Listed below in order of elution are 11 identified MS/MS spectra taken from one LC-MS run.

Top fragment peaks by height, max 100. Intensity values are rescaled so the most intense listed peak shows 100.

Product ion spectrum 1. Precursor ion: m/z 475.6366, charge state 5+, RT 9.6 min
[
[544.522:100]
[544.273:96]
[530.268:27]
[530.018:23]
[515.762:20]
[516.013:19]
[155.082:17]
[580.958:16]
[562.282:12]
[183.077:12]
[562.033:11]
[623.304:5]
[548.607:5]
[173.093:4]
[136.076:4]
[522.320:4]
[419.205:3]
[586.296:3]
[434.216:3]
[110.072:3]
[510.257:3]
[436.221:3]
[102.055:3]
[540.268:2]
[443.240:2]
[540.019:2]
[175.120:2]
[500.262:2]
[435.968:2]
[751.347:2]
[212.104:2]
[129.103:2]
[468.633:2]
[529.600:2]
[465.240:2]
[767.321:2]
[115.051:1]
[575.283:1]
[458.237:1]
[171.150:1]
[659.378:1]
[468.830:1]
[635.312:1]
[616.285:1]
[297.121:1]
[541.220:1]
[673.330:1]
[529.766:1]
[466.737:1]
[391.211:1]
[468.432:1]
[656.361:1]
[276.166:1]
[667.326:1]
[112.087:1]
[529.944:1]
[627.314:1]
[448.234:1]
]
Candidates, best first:
1. EAGGYRPGGQRPEGGYRPEGQR (0.90)
PTMs: none | Elemental formula: C99H152N36O33 | Matched intensity: 14% | Backbone bonds with an ion: 7 of 21 | Protein match: Translation initiation factor IF-2 (infB, Q72ER1) | Protein's organism: Nitratidesulfovibrio vulgaris | Precursor neutral mass: 2373.147 Da
Fragment matches:
580.958,y16+++
183.077,b2-H2O+
623.304,y11++
548.607,y15+++
173.093,a2+
136.076,imm(Y)
586.296,y5+
510.257,y9++
102.055,a1+
175.120,y1+
529.600,y14+++
616.285,b6-H2O+
297.121,b4-H2O+
112.087,imm(R-NH3)

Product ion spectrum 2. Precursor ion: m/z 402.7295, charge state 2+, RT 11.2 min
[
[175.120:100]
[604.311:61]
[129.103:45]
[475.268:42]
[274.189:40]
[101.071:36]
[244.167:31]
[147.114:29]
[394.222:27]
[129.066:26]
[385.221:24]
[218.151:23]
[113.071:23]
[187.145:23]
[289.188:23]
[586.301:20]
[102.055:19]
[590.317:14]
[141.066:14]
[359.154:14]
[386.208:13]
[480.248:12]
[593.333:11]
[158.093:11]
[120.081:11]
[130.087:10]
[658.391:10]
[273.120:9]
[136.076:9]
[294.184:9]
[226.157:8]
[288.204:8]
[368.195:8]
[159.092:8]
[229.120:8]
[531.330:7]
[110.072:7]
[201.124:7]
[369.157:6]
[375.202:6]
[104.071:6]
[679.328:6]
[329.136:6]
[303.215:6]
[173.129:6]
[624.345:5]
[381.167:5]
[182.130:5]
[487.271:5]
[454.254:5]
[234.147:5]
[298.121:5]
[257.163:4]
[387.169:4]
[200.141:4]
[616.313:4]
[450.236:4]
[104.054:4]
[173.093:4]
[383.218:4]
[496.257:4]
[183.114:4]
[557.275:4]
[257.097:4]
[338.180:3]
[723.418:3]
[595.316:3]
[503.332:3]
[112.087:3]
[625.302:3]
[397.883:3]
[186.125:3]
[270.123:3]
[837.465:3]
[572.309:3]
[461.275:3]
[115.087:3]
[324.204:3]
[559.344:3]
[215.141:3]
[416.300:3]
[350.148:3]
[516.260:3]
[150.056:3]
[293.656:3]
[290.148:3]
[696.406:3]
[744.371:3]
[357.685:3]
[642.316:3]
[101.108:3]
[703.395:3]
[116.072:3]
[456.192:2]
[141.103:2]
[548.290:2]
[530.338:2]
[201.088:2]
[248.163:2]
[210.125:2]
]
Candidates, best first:
1. TIENLSK (0.90)
PTMs: none | Elemental formula: C34H61N9O13 | Matched intensity: 15% | Backbone bonds with an ion: 5 of 6 | Protein match: Rubrerythrin (MMP0633, Q6LZJ4) | Protein's organism: Methanococcus maripaludis | Precursor neutral mass: 803.444 Da
Fragment matches:
129.103,y1-H2O+
147.114,y1+
187.145,a2+
102.055,imm(E)
590.317,y5+
130.087,y1-NH3+
234.147,y2+
572.309,y5-H2O+
461.275,y4+
215.141,b2+
101.108,imm(K)
703.395,y6+

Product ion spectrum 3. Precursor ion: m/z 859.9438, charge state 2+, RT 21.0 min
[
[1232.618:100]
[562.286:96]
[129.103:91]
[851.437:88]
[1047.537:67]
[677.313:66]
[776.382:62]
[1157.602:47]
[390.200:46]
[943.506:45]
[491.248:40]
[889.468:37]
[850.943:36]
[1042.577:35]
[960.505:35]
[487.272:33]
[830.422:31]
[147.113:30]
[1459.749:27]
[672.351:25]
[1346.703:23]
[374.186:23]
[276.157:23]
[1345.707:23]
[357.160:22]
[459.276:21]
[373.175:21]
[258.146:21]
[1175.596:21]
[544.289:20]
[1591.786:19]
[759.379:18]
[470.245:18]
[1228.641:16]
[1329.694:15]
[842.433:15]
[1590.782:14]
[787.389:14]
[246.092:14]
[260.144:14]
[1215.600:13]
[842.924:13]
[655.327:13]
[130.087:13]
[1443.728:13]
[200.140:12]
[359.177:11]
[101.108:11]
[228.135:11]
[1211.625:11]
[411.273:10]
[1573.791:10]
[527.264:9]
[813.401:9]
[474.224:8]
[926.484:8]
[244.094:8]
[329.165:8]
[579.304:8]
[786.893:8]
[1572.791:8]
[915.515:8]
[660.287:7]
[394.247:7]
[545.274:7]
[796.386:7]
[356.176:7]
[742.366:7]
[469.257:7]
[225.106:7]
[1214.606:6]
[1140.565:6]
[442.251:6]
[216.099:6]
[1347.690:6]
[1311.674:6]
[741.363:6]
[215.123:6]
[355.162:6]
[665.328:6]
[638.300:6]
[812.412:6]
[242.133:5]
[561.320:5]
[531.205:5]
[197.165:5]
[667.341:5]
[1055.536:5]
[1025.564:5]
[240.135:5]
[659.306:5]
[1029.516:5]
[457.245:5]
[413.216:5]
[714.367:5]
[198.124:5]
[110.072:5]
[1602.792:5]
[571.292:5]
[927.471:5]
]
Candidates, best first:
1. KMNLGQSAIVDATNEK (0.99)
PTMs: none | Elemental formula: C71H123N21O26S | Matched intensity: 88% | Backbone bonds with an ion: 15 of 15 | Protein match: Large ribosomal subunit protein bL35 (rpmI, Q728R7) | Protein's organism: Nitratidesulfovibrio vulgaris | Precursor neutral mass: 1717.873 Da
Fragment matches:
1232.618,y12+
562.286,y5+
129.103,y1-H2O+
851.437,p-NH3++
1047.537,y10+
677.313,y6+
776.382,y7+
1157.602,b11+
390.200,y3+
943.506,b9+
491.248,y4+
889.468,y8+
850.943,p-H2O++
1042.577,b10+
960.505,y9+
487.272,b4+
830.422,b8+
147.113,y1+
1459.749,y14+
672.351,b6+
1346.703,y13+ isotope
374.186,b3+
276.157,y2+
1345.707,y13+
357.160,b3-NH3+
459.276,a4+
373.175,y3-NH3+
258.146,y2-H2O+
1175.596,y11+
544.289,b5+
1591.786,y15+ isotope
759.379,b7+
470.245,b4-NH3+
1228.641,b12+
1329.694,b13+
1590.782,y15+
787.389,y15-NH3++
246.092,int MN
260.144,b2+
1215.600,y12-NH3+
655.327,b6-NH3+
130.087,y1-NH3+
1443.728,b14+
200.140,int NL-CO
359.177,int MNL
101.108,a1+
228.135,int NL
1211.625,b12-NH3+
527.264,b5-NH3+
813.401,b8-NH3+
474.224,y4-NH3+
926.484,b9-NH3+
244.094,int NE
579.304,b11++
786.893,b15++
915.515,a9+
660.287,y6-NH3+
356.176,b3-H2O+
469.257,b4-H2O+
1214.606,y12-H2O+
216.099,int QS
1311.674,b13-H2O+
812.412,b8-H2O+
242.133,b2-H2O+
659.306,y6-H2O+
413.216,int NLGQ

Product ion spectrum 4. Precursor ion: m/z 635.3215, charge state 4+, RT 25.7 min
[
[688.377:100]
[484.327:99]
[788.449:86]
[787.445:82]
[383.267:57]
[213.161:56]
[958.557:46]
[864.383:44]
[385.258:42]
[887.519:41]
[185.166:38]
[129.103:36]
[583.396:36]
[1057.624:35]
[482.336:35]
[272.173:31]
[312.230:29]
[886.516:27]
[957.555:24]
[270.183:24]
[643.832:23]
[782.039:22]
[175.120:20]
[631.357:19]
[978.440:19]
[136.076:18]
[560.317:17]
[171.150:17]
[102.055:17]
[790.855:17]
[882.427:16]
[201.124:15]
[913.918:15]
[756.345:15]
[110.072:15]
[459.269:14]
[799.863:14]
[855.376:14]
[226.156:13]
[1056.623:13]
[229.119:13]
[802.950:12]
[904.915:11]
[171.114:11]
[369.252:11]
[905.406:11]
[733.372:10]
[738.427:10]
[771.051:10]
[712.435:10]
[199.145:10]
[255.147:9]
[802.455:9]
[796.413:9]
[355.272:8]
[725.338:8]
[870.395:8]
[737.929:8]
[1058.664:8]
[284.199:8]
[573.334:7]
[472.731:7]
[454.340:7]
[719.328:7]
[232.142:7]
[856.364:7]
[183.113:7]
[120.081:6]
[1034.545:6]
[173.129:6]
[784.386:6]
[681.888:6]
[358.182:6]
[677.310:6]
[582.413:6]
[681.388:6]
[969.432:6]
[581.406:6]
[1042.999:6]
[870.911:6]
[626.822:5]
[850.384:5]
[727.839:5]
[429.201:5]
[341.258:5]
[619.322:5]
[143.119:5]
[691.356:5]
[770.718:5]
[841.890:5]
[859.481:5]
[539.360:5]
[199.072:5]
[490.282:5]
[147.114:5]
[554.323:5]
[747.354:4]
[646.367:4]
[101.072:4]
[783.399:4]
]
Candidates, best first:
1. LDPKNDTYSFRDETGSEVVIPR (0.99)
PTMs: none | Elemental formula: C110H172N30O39 | Matched intensity: 25% | Backbone bonds with an ion: 12 of 21 | Protein match: Lipoprotein, putative (DVU_3042, Q726R4) | Protein's organism: Nitratidesulfovibrio vulgaris | Precursor neutral mass: 2537.257 Da
Fragment matches:
484.327,y4+
385.258,y3+
583.396,y5+
272.173,y2+
175.120,y1+
978.440,b17++
136.076,imm(Y)
102.055,imm(E)
201.124,a2+
913.918,b16++
229.119,b2+
904.915,b16-H2O++
905.406,b16-NH3++
771.051,y20+++ isotope
712.435,y6+
255.147,y2-NH3+
796.413,y14++
870.395,b15++
120.081,imm(F)
784.386,b7+
969.432,b17-H2O++
1042.999,y18++
770.718,y20+++
841.890,b14++
Probable co-eluting peptide: LVVAVVGATGAVGR, 2+, precursor 634.89. Ions: b2+ 213.161, y2+ 232.142, b3+ 312.230, b4+ 383.267, y5+ 459.269, b5+ 482.336, y6+ 560.317, b6+ 581.406, y7+ 631.357, y8+ 688.377, y9+ 787.445, y10+ 886.516, y11+ 957.555, y12+ 1056.623

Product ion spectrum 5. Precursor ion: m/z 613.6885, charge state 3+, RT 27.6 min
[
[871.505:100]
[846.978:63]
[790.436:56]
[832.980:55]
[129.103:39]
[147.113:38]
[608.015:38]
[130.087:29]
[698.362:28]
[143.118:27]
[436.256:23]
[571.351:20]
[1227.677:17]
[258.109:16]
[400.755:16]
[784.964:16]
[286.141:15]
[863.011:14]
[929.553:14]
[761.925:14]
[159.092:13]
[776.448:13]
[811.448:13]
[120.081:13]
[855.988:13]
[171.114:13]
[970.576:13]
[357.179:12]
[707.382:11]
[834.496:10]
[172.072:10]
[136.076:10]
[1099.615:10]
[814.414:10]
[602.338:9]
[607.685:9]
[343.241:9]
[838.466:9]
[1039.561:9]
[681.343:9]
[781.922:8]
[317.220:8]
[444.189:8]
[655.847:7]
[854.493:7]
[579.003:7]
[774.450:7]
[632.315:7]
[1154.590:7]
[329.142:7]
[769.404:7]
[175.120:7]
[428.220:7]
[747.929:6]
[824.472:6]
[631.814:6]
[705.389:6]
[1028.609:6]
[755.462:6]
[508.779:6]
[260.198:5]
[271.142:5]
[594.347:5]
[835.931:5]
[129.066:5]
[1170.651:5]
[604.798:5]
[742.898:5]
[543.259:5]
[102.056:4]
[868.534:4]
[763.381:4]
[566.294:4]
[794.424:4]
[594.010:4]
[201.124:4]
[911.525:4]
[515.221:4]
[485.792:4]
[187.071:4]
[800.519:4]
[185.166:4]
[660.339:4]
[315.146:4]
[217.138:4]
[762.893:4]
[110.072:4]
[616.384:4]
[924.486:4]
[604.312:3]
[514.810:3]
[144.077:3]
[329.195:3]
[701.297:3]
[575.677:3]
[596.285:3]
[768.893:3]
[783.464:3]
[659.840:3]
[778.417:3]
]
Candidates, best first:
1. NGVGRVDIVEDRVLGLK (0.99)
PTMs: none | Elemental formula: C79H139N25O25 | Matched intensity: 48% | Backbone bonds with an ion: 13 of 16 | Protein match: Argininosuccinate synthase (argG, P61527) | Protein's organism: Methanococcus maripaludis | Precursor neutral mass: 1838.044 Da
Fragment matches:
846.978,b16++
790.436,b15++
129.103,y1-H2O+
147.113,y1+
608.015,p-NH3+++
130.087,y1-NH3+
698.362,b7+
571.351,y10++
400.755,y7++
784.964,y14++
863.011,y16++
929.553,y8+
761.925,b14++
776.448,y14-NH3++
811.448,b8+
834.496,y15++
172.072,b2+
607.685,p-H2O+++
343.241,y6++
838.466,b16-NH3++
1039.561,b10+
781.922,b15-NH3++
317.220,y3+
655.847,b12++
854.493,y16-NH3++
1154.590,b11+
705.389,b13++
1028.609,y9+
260.198,y2+
271.142,b3+
102.056,imm(E)
794.424,b8-NH3+
514.810,y9++
144.077,a2+
575.677,y16+++
Probable co-eluting peptide: AVDAAWGAEVPSAAEKLR, 3+, precursor 614.33. Ions: b2+ 171.114, y1+ 175.120, b3+ 286.141, b4+ 357.179, y5+ 616.384, y7+ 774.450, y8+ 871.505, y9+ 970.576, y10+ 1099.615, y11+ 1170.651, y12+ 1227.677

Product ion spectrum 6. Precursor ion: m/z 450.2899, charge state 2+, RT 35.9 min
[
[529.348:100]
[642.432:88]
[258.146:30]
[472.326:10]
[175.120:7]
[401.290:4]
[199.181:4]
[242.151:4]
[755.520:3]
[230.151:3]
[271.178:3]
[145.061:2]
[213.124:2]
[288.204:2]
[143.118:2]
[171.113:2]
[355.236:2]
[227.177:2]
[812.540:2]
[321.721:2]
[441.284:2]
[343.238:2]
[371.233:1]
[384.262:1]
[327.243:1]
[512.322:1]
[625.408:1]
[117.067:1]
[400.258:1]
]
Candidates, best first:
1. SGILGALLR (0.99)
PTMs: none | Elemental formula: C40H74N12O11 | Matched intensity: 98% | Backbone bonds with an ion: 8 of 8 | Protein match: High-affinity branched-chain amino acid ABC transporter, ATP binding protein (DVU_0550, Q72EM7) | Protein's organism: Nitratidesulfovibrio vulgaris | Precursor neutral mass: 898.565 Da
Fragment matches:
529.348,y5+
642.432,y6+
258.146,b3+
472.326,y4+
175.120,y1+
401.290,y3+
199.181,int IL-CO
242.151,int LGA
755.520,y7+
230.151,a3+
271.178,y2-NH3+
145.061,b2+
288.204,y2+
143.118,int GI-CO
171.113,int GI
355.236,int ILGA
227.177,int IL
812.540,y8+
321.721,y6++
441.284,p-H2O++
343.238,a4+
371.233,b4+
384.262,y3-NH3+
512.322,y5-NH3+
625.408,y6-NH3+
117.067,a2+

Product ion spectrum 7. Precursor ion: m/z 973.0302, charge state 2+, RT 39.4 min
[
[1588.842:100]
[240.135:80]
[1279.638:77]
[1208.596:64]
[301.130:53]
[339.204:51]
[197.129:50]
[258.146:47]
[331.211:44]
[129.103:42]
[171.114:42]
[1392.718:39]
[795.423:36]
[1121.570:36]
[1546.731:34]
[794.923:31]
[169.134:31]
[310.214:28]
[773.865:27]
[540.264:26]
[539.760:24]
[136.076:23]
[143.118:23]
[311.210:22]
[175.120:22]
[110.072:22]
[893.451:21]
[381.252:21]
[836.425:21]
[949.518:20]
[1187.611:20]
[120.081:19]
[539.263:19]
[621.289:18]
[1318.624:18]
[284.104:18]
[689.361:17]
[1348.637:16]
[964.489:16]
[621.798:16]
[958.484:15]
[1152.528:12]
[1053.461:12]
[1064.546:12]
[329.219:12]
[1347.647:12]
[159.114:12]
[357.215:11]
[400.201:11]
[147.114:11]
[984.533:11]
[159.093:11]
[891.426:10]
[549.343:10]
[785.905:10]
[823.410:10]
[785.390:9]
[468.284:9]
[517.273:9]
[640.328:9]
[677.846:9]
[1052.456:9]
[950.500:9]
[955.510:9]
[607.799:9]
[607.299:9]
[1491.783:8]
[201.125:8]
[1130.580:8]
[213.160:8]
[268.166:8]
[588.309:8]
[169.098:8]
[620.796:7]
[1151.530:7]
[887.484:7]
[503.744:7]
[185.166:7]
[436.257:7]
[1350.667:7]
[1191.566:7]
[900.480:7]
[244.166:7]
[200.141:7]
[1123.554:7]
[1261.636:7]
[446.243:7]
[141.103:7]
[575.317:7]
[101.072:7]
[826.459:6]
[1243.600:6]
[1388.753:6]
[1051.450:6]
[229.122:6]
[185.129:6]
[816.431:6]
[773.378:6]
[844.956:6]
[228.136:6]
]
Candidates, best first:
1. AVSVPVIASGDLFTAADGVR (0.99)
PTMs: none | Elemental formula: C86H141N23O28 | Matched intensity: 56% | Backbone bonds with an ion: 17 of 19 | Protein match: Dihydrouridine synthase family protein (DVU_0054, Q72G09) | Protein's organism: Nitratidesulfovibrio vulgaris | Precursor neutral mass: 1944.046 Da
Fragment matches:
1588.842,y16+
240.135,b3-H2O+
1279.638,y13+
1208.596,y12+
339.204,b4-H2O+
197.129,int VP
258.146,b3+
331.211,y3+
171.114,b2+
1392.718,y14+
795.423,y16++ isotope
1121.570,y11+
794.923,y16++
169.134,int VP-CO
310.214,int PVI
143.118,a2+
175.120,y1+
381.252,int PVIA
836.425,y8+
949.518,y9+
120.081,imm(F)
689.361,y7+
1064.546,y10+
329.219,a4+
357.215,b4+
468.284,int PVIAS
517.273,y5+
640.328,y13++
1491.783,y15+
213.160,int VI
588.309,y6+
185.166,int VI-CO
436.257,b5-H2O+
1191.566,y12-NH3+
1261.636,y13-H2O+
446.243,y4+
185.129,int IA

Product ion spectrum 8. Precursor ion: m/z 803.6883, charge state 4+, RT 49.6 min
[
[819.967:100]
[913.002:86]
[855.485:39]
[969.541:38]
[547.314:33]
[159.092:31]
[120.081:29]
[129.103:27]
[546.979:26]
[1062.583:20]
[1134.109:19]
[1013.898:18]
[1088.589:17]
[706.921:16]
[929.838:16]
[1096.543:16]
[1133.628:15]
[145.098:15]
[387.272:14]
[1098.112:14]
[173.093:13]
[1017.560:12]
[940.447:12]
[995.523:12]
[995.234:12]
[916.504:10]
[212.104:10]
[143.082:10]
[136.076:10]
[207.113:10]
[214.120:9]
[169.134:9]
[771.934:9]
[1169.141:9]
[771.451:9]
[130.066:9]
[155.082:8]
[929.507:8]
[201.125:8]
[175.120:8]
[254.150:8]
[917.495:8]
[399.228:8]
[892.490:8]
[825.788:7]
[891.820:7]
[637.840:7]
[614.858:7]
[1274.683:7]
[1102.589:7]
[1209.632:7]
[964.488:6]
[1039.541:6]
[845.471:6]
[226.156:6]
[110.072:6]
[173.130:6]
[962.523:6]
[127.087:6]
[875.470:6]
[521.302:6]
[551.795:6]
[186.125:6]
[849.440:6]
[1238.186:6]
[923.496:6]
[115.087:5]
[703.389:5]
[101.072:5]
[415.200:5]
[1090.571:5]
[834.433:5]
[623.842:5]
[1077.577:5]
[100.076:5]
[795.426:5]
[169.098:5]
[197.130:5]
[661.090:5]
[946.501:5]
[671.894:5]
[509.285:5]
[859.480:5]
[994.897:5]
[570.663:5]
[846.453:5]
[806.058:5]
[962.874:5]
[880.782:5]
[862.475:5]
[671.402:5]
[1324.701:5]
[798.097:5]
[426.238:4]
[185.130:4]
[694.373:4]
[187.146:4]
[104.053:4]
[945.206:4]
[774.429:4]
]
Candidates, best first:
1. ATGPVIAQHAAAWLDAPEALAAVRSELDVLR (0.99)
PTMs: none | Elemental formula: C143H231N41O43 | Matched intensity: 66% | Backbone bonds with an ion: 19 of 30 | Protein match: Lipid-A-disaccharide synthase (lpxB, Q72CC2) | Protein's organism: Nitratidesulfovibrio vulgaris | Precursor neutral mass: 3210.724 Da
Fragment matches:
819.967,y15++
913.002,y17++
855.485,y16++
969.541,y18++
547.314,y15+++ isotope
159.092,imm(W)
546.979,y15+++
1062.583,y19++
1013.898,y29+++
1088.589,b12+
706.921,y13++
929.838,y26+++ isotope
1133.628,y21++
145.098,a2+
387.272,y3+
1098.112,y20++
173.093,b2+
1017.560,b11+
995.234,y28+++ isotope
212.104,b3-H2O+
143.082,int AA
214.120,int AAA
169.134,int PV-CO
1169.141,y22++
771.451,y14++
155.082,b2-H2O+
929.507,y26+++
175.120,y1+
254.150,int GPV
891.820,y25+++
637.840,b13++
614.858,y11++
1274.683,b13+
110.072,imm(H)
962.523,y27+++
875.470,b9+
521.302,b6-H2O+
115.087,int AA-CO
101.072,imm(Q)
415.200,int WLD
169.098,int AP
197.130,int PV
946.501,b10+
509.285,b11++
994.897,y28+++
570.663,y16+++
671.402,y12++
426.238,b5+
185.130,int IA
694.373,b14++
Probable co-eluting peptide: LGLDLGVASFEDMLK, 2+, precursor 804.43. Ions: b4+ 399.228, y8+ 940.447, y10+ 1096.543, b11+ 1102.589, y11+ 1209.632

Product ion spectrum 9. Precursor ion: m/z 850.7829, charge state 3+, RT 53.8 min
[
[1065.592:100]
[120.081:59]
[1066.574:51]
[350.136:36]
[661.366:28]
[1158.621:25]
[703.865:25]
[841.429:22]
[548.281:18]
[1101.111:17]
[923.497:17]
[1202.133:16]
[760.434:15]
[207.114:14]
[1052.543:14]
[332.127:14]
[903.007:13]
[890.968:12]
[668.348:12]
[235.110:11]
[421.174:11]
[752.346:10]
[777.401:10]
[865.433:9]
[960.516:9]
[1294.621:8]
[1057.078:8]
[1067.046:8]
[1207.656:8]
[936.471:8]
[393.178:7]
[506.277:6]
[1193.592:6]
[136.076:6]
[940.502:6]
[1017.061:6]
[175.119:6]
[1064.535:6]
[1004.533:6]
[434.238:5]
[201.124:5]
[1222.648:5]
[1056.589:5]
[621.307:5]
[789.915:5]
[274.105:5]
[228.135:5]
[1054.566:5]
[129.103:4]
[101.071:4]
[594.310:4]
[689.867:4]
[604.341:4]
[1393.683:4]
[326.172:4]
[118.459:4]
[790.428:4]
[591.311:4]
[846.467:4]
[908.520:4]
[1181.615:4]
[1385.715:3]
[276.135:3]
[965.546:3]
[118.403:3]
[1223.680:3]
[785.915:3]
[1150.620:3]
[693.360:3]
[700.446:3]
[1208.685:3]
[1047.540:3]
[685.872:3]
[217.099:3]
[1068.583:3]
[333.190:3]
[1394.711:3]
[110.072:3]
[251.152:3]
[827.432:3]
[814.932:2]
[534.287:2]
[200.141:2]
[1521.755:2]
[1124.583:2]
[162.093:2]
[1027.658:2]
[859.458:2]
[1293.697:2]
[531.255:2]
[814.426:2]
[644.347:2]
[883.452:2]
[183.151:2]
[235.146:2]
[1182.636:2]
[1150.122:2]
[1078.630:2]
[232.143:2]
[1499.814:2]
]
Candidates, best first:
1. FSDAPLDLLREAGIEYVLNTTGR (0.99)
PTMs: none | Elemental formula: C113H180N30O37 | Matched intensity: 60% | Backbone bonds with an ion: 21 of 22 | Protein match: D-isomer specific 2-hydroxyacid dehydrogenase family protein (DVU_0339, Q72F75) | Protein's organism: Nitratidesulfovibrio vulgaris | Precursor neutral mass: 2549.327 Da
Fragment matches:
1065.592,y19++
120.081,imm(F)
350.136,b3+
661.366,y6+
1158.621,y21++
548.281,y5+
1101.111,y20++
923.497,y8+
1202.133,y22++
760.434,y7+
207.114,a2+
1052.543,y9+
332.127,b3-H2O+
903.007,y16++
235.110,b2+
421.174,b4+
960.516,y17++
1057.078,y19-NH3++
393.178,a4+
136.076,imm(Y)
1017.061,y18++
175.119,y1+
434.238,y4+
1222.648,y11+
1056.589,y19-H2O++
789.915,y14++
274.105,int SDA
228.135,int LN
326.172,int PLD
846.467,y15++
1385.715,b13+
693.360,b13++
217.099,b2-H2O+
333.190,y3+
814.932,b15++ isotope
200.141,int LN-CO
1293.697,y12+
531.255,y5-NH3+
814.426,b15++
644.347,y6-NH3+
232.143,y2+
Probable co-eluting peptide: HLAERFEALGGPGAFQVVQVTEQAIMDSMIR, 4+, precursor 850.94. Ions: b2+ 251.152, y4+ 506.277, y5+ 621.307, y6+ 752.346, y7+ 865.433, b7+ 883.452, y8+ 936.471, y9+ 1064.535, b11+ 1181.615, y11+ 1294.621, y12+ 1393.683, y13+ 1521.755

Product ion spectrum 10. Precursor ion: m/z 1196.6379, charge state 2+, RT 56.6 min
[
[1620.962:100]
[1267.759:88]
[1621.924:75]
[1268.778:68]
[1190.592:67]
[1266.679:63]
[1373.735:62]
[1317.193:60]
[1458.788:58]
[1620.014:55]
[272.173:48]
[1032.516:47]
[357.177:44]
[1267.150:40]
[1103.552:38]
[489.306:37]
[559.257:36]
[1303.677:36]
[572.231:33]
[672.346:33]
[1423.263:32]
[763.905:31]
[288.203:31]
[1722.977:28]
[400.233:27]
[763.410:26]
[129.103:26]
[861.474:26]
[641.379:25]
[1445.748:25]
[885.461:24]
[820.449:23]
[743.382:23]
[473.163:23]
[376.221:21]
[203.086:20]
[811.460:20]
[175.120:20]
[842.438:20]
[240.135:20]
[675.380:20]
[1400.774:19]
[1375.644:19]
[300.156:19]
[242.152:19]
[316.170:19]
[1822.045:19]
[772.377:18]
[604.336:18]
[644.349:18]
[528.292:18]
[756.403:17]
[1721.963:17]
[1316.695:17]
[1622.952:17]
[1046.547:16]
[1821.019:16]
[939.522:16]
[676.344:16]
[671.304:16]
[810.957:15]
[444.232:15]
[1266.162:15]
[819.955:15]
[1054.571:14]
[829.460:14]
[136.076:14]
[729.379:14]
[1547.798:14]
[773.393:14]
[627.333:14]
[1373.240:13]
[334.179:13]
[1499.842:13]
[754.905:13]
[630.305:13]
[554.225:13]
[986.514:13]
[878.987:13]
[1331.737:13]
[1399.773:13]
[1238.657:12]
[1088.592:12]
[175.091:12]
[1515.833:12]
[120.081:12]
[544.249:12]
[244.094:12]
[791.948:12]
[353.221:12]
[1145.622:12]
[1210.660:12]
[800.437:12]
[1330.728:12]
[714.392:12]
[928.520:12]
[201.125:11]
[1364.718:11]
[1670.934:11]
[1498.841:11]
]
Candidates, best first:
1. DGGDAGVVTPASVVLDFYLIDIR (0.90)
PTMs: none | Elemental formula: C108H170N26O35 | Matched intensity: 13% | Backbone bonds with an ion: 8 of 22 | Protein match: Lipoprotein, putative (DVU_1039, Q72D90) | Protein's organism: Nitratidesulfovibrio vulgaris | Precursor neutral mass: 2391.261 Da
Fragment matches:
572.231,b7+
288.203,y2+
1722.977,y15+ isotope
861.474,y15++
473.163,b6+
811.460,y14++ isotope
175.120,y1+
1721.963,y15+
1821.019,y16+
939.522,y7+
671.304,b8+
810.957,y14++
1054.571,y8+
136.076,imm(Y)
554.225,b7-H2O+
120.081,imm(F)
Probable co-eluting peptide: AMLQDIAVLTGGQVVSEDMGIKLENISVADLGTAK, 3+, precursor 1196.30. Ions: b2+ 203.086, b3+ 316.170, y4+ 376.221, y5+ 489.306, b5+ 559.257, b7+ 743.382, y11+ 1088.592, y13+ 1330.728

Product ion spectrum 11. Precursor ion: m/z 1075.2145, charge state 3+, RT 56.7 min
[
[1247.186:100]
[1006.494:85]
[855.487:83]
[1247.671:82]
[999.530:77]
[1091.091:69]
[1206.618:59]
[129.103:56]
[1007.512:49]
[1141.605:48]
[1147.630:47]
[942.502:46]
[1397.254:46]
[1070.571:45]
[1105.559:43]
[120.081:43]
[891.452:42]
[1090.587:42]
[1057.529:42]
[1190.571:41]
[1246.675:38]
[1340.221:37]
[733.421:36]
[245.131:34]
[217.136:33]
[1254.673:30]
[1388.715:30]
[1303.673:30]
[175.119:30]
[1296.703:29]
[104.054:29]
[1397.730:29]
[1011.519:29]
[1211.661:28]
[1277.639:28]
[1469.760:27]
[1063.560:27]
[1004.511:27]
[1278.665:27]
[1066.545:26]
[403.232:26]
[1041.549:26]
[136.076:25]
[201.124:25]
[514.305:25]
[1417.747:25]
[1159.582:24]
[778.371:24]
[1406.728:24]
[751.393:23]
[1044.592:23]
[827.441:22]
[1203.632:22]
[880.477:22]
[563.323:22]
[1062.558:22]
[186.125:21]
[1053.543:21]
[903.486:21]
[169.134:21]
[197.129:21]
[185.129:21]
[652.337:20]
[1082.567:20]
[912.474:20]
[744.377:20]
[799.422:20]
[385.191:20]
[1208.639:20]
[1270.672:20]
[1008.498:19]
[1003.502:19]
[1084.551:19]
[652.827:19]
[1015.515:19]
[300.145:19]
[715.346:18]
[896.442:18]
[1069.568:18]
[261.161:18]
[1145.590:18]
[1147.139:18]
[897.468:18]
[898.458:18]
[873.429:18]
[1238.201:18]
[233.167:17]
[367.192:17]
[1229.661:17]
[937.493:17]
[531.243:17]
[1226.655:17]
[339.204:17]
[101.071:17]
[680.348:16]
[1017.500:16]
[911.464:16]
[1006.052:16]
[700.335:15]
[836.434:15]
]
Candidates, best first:
1. LFSEASQQLGEILATTEQATVDIM(+15.99)DIVER (0.90)
PTMs: oxidation on M24 | Elemental formula: C138H227N35O51S | Matched intensity: 20% | Backbone bonds with an ion: 12 of 28 | Protein match: Chemotaxis protein CheZ, putative (DVU_1458, Q72C26) | Protein's organism: Nitratidesulfovibrio vulgaris | Precursor neutral mass: 3222.622 Da
Fragment matches:
1006.494,y8+
1206.618,y10+
1105.559,y9+
120.081,imm(F)
891.452,y7+
1190.571,b11+
1303.673,b12+
175.119,y1+
104.054,imm(M)
1277.639,y11+
1469.760,b14-H2O+
1004.511,b9+
403.232,y3+
778.371,y6+
261.161,b2+
233.167,a2+
101.071,imm(Q)

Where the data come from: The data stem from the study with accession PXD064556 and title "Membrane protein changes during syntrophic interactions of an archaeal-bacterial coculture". Species listed for the study: Nitratidesulfovibrio vulgaris str. Hildenborough and Methanococcus maripaludis S2. Digest: trypsin. Instrument used: Orbitrap Exploris 480. Fragmentation used: HCD.